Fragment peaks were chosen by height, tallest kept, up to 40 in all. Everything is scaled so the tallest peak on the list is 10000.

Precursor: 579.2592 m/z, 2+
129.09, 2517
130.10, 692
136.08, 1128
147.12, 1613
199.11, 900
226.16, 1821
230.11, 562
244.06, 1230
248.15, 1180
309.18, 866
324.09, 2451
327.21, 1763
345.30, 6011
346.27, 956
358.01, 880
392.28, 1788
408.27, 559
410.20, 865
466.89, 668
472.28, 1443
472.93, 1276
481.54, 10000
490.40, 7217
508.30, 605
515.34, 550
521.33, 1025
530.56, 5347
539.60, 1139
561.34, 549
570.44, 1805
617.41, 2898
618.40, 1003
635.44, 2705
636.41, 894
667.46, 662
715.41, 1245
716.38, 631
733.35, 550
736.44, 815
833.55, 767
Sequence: RS(ph)PS(ph)PKPTK
Confidence: firm
Modified residues: phosphorylation on S2 and phosphorylation on S4
Mass error: -0.4 ppm
Bonds covered: 4 of 8
Protein match: RNA-binding protein with serine-rich domain 1 (Rnps1, Q99M28)
Location: 154-162
Protein's organism: Mus musculus
Measured neutral mass: 1156.504 Da
Residues whose order the peaks leave open: R1-S2, P3-K6
Interpreted peaks: 129.09 is a1 or y1-H2O; 147.12 is y1; 226.16 is b2-H3PO4; 230.11 is y2-H2O; 248.15 is y2; 324.09 is b2; 327.21 is y3-H2O; 345.30 is y3; 530.56 is parent-H3PO4²⁺; 715.41 is b6-H3PO4; 716.38 is b6-H3PO4 M+1; 736.44 is y7-H3PO4

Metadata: Species: Mus musculus. The measurements were made on Orbitrap Fusion Lumos. Fragments were measured at unit resolution, so match them within 0.5 m/z.